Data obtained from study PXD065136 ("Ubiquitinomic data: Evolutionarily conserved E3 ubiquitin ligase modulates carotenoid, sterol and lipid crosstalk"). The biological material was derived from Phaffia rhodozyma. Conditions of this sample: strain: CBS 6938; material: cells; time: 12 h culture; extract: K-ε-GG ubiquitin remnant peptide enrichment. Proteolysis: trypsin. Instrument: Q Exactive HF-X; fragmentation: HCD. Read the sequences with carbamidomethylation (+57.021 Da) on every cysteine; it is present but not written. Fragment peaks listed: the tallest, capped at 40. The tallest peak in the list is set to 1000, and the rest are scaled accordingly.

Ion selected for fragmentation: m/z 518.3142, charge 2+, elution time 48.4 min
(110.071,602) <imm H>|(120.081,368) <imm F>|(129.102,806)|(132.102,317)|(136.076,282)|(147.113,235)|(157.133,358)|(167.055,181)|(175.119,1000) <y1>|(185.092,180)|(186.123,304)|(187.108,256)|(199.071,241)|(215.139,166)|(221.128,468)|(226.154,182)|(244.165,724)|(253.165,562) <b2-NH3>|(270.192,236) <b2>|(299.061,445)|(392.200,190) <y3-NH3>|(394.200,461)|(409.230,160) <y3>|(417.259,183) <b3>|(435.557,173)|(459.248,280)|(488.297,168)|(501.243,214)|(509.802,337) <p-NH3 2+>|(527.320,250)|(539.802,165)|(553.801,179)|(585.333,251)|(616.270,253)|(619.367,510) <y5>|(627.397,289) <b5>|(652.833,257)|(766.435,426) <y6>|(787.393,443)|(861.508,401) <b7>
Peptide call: LRFPLPHR
Certainty: 0.95
Other candidates: none in contention
Precursor mass error: +0.1 ppm; Intensity explained: 39%; Bond coverage: 4 of 7; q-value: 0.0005; Taxon: Phaffia rhodozyma; Observed mass: 1034.614 Da; Stretches of unproven order: L1-R2, P4-L5, P6-H7